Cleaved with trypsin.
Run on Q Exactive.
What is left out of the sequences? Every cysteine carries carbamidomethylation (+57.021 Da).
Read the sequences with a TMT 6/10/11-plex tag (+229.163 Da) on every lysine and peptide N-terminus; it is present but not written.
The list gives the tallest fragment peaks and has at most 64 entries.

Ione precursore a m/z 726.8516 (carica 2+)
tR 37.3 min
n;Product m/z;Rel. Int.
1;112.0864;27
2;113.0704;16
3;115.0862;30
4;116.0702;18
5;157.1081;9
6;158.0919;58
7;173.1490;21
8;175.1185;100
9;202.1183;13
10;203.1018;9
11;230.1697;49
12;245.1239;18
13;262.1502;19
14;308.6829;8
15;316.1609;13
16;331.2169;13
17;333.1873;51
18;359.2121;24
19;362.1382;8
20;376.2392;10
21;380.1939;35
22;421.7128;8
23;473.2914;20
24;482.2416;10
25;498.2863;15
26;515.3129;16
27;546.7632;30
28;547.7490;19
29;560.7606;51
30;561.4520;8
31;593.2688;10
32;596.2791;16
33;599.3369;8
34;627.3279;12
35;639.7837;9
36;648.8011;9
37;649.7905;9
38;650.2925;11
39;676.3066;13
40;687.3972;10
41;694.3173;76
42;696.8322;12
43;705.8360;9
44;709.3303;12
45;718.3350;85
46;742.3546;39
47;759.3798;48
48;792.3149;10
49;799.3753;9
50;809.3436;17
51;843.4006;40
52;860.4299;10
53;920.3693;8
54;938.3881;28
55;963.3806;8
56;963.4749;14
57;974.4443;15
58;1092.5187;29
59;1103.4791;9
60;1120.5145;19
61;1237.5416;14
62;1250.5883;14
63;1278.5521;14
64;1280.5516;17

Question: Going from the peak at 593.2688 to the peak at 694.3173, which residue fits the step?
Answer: A residue mass of 101.0477, that of threonine (T), matches the observed gap of 101.0485.

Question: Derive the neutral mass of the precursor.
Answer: It is 1451.689 Da, since (m/z − 1.00728) × 2 gives that value.

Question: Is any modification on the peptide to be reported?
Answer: Nope.

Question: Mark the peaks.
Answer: imm. R-NH3 (112.0864), y1-H2O (157.1081), y1-NH3 (158.0919), y1 (175.1185), whole tag (230.1697), y2-NH3 (245.1239), y2 (262.1502), y3-NH3 (316.1609), a1 (331.2169), y3 (333.1873), b1 (359.2121), int(TME) (362.1382), b5-H2O++ (421.7128), b2-NH3 (498.2863), b2 (515.3129), y9++ (547.7490), b7++ (560.7606), y5 (593.2688), b8++ (596.2791), b3-NH3 (627.3279), y6-H2O (676.3066), y6 (694.3173), precursor-NH3++ (718.3350), b4-NH3 (742.3546), b4 (759.3798), y7-NH3 (792.3149), y7 (809.3436), b5-NH3 (843.4006), b5 (860.4299), y8-H2O (920.3693), y8 (938.3881), b6-NH3 (974.4443), a7 (1092.5187), b7-NH3 (1103.4791), b7 (1120.5145)

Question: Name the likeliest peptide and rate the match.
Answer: EREDTMEASR [very strong]

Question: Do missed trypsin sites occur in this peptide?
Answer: The number of missed sites is 1: after R2.

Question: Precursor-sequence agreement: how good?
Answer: Against the calculated m/z of 726.8511, the error is +0.6 ppm.

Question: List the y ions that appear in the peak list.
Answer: y1, y2, y3, y5, y6, y7, y8 and y9.

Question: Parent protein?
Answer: Signal-induced proliferation-associated 1-like protein 2 (SIPA1L2, Q9P2F8), residues 1168 to 1177.